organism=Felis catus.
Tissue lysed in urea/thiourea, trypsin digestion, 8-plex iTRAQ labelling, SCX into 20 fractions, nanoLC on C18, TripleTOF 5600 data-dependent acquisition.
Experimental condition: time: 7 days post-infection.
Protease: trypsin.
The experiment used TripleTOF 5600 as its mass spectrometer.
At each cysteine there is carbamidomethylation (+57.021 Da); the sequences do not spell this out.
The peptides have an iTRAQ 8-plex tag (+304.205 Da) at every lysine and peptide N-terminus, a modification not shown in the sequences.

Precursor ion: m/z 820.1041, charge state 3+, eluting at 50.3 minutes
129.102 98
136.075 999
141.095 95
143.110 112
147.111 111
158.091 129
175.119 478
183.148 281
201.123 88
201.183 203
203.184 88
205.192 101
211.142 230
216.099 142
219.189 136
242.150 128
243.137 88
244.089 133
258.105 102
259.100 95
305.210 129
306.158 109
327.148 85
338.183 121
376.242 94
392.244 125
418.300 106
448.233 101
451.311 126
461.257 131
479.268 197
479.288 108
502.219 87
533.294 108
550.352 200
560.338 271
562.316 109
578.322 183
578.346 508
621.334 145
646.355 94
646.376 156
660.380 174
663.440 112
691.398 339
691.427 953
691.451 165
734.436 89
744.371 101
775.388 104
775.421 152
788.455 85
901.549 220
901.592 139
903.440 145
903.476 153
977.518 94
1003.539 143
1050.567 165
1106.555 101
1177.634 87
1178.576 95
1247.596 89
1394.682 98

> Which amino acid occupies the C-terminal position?
Residue: arginine (R).

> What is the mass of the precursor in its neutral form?
It comes to 2457.290 Da, via (m/z − 1.00728) × 3.

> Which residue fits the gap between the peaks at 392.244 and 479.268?
A difference of 87.024 is observed; it matches serine (S), residue mass 87.032.

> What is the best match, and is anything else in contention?
SSVLPLYENTFQELQVMR
Match confidence: confident

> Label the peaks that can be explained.
  136.075 Imm-Y
  158.091 y1-NH3
  175.119 y1
  183.148 int LP-CO
  211.142 int LP
  216.099 int NT
  242.150 int LQ
  306.158 y2
  392.244 b1
  461.257 b2-H2O
  479.268 b2
  533.294 y4
  550.352 a3
  560.338 b3-H2O
  578.346 b3
  646.376 y5
  691.427 b4
  775.421 y6
  901.549 b6
  903.476 y7
  1247.596 y10-H2O
  1394.682 y11